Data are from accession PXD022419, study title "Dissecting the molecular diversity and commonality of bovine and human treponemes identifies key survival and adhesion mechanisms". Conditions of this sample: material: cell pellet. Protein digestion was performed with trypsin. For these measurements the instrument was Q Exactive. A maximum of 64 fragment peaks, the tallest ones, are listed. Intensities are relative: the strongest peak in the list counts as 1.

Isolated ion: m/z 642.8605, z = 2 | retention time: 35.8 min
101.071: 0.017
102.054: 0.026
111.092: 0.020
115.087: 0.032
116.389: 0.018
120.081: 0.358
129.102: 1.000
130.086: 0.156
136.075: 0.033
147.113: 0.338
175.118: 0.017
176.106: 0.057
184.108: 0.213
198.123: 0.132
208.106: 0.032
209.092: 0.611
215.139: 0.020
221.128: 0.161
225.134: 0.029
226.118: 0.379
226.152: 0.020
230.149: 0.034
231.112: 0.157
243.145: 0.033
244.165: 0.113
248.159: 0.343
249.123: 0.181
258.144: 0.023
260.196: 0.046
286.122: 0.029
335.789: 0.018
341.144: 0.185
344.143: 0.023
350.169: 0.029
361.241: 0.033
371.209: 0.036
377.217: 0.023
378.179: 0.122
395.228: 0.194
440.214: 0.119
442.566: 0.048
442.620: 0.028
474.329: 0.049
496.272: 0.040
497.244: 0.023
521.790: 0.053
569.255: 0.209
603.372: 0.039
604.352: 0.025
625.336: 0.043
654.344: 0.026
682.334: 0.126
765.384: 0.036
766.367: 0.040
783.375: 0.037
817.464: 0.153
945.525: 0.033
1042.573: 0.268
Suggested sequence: NKPQDVEITLK - very strong
Molecular formula: C56H97N15O19 | Monoisotopic mass: 1283.7085 Da | Precursor error: -1.6 ppm | Backbone bonds with an ion: 8 of 10 | Protein match: Uncharacterized protein (HMPREF9195_01318, A0AA87NPZ7)
Peak assignments: 101.071 = immonium Q, 102.054 = immonium E, 129.102 = y1-H2O, 130.086 = y1-NH3, 147.113 = y1, 225.134 = b2-H2O, 226.118 = b2-NH3, 243.145 = b2, 260.196 = y2, 341.144 = int(PQD), 344.143 = int(DVE), 361.241 = y3, 440.214 = int(PQDV), 474.329 = y4, 521.790 = y9++, 569.255 = int(PQDVE), 603.372 = y5, 817.464 = y7, 945.525 = y8, 1042.573 = y9